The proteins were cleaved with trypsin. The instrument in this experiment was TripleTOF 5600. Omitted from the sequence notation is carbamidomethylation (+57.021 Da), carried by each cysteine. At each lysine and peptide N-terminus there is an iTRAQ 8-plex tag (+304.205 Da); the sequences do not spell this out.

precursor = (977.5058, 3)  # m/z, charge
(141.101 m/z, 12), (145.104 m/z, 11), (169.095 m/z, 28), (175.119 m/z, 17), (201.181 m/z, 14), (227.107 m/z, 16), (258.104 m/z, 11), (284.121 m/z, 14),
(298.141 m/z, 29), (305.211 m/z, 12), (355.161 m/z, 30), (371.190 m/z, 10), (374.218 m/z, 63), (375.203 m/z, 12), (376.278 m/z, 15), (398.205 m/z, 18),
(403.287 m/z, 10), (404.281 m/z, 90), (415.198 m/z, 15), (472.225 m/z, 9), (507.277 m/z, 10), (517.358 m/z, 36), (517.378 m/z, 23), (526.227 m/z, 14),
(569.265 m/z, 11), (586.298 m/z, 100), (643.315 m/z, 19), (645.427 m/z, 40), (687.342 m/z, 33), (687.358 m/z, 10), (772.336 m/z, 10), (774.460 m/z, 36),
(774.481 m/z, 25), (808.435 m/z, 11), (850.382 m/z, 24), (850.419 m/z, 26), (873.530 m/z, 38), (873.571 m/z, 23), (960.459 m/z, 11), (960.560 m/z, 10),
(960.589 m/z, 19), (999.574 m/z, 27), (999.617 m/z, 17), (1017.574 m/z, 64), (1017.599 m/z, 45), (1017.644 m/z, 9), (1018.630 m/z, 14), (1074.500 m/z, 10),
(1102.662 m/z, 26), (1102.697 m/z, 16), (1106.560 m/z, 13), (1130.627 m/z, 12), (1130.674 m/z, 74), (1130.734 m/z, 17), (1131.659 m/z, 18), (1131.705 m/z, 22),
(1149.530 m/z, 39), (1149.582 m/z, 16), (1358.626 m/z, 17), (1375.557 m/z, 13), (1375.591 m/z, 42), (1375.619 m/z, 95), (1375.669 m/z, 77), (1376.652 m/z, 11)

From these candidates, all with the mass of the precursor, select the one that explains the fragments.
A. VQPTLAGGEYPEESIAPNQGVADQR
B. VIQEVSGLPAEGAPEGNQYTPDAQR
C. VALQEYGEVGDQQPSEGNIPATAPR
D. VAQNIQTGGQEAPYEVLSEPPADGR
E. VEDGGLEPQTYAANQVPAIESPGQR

B; VIQEVSGLPAEGAPEGNQYTPDAQR.

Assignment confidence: firm
What each peak is:
m/z 175.119: y1
m/z 374.218: y3
m/z 586.298: y5
m/z 687.342: y6
m/z 850.419: y7
m/z 1149.530: y10
m/z 1375.619: y12
m/z 404.281: b1
m/z 517.358: b2
m/z 645.427: b3
m/z 774.460: b4
m/z 873.530: b5
m/z 960.560: b6
m/z 1017.599: b7
m/z 1130.674: b8
m/z 569.265: y5-NH3
m/z 960.459: y8-H2O
m/z 1074.500: y9-H2O
m/z 999.574: b7-H2O
m/z 298.141: int(PAE)
m/z 355.161: int(PAEG)
m/z 371.190: int(IQE)
m/z 526.227: int(PEGNQ)
m/z 305.211: intact tag